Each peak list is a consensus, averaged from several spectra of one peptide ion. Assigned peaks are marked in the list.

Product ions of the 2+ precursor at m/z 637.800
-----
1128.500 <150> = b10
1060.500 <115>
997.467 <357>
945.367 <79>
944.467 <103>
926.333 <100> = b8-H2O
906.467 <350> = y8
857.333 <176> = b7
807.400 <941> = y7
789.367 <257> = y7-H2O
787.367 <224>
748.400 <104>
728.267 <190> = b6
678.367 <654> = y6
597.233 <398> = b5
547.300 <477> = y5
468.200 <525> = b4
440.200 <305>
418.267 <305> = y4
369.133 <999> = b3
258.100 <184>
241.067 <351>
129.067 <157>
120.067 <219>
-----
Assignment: Q[Gln->pyro-Glu]EQVEMESLAK
ID confidence: 99%
Modifications: cyclisation to pyroglutamate on Q1; Formula: C53H87N13O21S; Monoisotopic mass: 1273.5860 Da

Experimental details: Organism of origin: Rattus norvegicus. Method used for fragmentation: CID.